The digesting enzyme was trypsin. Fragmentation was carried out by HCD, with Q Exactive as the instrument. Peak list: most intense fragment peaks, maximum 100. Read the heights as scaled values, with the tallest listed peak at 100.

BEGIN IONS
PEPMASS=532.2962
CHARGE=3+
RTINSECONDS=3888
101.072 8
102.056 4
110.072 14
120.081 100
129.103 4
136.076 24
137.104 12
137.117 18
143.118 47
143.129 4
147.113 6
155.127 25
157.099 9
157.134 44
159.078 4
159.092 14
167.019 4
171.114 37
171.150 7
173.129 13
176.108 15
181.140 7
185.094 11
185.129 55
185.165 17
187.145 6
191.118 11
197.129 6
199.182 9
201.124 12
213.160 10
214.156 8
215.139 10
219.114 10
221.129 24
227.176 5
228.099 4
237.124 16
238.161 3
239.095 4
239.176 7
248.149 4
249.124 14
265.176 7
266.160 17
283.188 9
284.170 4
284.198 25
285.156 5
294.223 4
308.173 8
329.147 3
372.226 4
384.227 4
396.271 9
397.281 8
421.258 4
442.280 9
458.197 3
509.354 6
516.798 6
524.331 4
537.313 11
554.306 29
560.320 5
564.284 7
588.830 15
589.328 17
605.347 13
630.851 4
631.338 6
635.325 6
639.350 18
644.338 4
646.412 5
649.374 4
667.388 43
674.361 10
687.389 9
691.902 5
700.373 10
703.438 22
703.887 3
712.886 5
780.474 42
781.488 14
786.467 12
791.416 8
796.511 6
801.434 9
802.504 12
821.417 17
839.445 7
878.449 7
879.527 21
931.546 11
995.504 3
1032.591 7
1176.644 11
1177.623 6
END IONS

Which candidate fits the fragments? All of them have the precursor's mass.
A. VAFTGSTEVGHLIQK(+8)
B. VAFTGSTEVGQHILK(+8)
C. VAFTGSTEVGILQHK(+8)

VAFTGSTEVGHLIQK(+8), candidate A. b and y ions matched: 16 for A, 13 for B and 13 for C.

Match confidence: confident, 99%
Peak assignments: 155.127 -> y(1), 283.188 -> y(2), 396.271 -> y(3), 509.354 -> y(4), 646.412 -> y(5), 703.438 -> y(6), 802.504 -> y(7), 931.546 -> y(8), 1032.591 -> y(9), 516.798 -> y(9)²⁺, 560.320 -> y(10)²⁺, 1176.644 -> y(11), 588.830 -> y(11)²⁺, 639.350 -> y(12)²⁺, 712.886 -> y(13)²⁺, 171.114 -> b(2), 137.117 -> y(1)-H2O, 265.176 -> y(2)-H2O, 266.160 -> y(2)-NH3, 703.887 -> y(13)-H2O²⁺, 143.118 -> a(2), 308.173 -> int(GHL), 421.258 -> int(GHLI), 101.072 -> Imm-Q, 102.056 -> Imm-E, 110.072 -> Imm-H, 120.081 -> Imm-F, 589.328 -> y(11)²⁺+i